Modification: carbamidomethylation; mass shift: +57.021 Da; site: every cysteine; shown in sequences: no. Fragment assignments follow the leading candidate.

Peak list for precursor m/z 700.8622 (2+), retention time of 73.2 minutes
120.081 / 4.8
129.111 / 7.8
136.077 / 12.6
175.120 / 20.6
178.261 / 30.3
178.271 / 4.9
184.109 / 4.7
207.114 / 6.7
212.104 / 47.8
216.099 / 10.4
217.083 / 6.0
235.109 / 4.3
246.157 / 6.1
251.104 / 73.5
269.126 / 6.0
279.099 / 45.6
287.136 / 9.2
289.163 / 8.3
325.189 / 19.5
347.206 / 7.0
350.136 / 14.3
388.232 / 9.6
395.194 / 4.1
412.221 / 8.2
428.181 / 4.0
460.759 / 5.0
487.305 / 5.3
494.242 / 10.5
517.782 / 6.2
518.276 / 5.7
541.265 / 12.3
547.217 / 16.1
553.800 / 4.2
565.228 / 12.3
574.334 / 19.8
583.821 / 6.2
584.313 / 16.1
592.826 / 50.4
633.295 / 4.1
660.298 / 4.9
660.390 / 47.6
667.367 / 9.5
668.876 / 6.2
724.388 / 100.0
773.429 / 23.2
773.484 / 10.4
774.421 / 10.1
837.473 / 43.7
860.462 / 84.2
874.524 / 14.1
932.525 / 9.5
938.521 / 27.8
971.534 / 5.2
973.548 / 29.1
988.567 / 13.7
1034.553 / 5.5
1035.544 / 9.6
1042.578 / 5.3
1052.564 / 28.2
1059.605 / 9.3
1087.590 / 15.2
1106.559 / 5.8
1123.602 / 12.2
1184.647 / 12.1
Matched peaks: {"y1+": 175.120, "b2+": 217.083, "internal SAQ-H2O": 269.126, "internal SAQ": 287.136, "y2+": 289.163, "internal PNL": 325.189, "y3+": 388.232, "internal PNLS": 412.221, "b4+": 428.181, "y4+": 487.305, "b5+": 541.265, "y5+": 574.334, "y11-H2O++": 583.821, "y11-NH3++": 584.313, "y11++": 592.826, "y7+": 773.429, "y8+": 860.462, "y9+": 973.548, "y10+": 1087.590, "y11+": 1184.647}
Proposed sequence: TDPNLSAQSVVNR
Chance of being right: 99%
Modifications: none
Formula: C57H97N19O22
Intensity explained: 33%
Cleavages seen: 10 of 12
Protein match: Efflux pump membrane transporter (RHE_CH03412, Q2K4R7)
Location: 633-645
Observed mass: 1399.710 Da
Stretches of unproven order: T1-D2, A7-Q8

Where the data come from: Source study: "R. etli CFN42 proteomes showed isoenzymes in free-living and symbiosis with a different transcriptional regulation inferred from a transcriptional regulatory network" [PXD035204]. The sample was taken from Rhizobium etli CFN 42. Comparative proteomics of Rhizobium etli CFN42 grown free-living for 6 h in ammonium-succinate minimal medium versus bacteroids isolated from Phaseolus vulgaris nodules at 18 days post-inoculation. Protein profiles were used to identify condition-specific isoenzymes and to infer transcriptional regulatory networks for each state. Experimental condition: strain: CFN42; material: bacteroids from root nodules; setting: symbiosis with Phaseolus vulgaris; time: 18 days post-inoculation. The protease here was trypsin. Fragmentation: HCD; instrument: LTQ.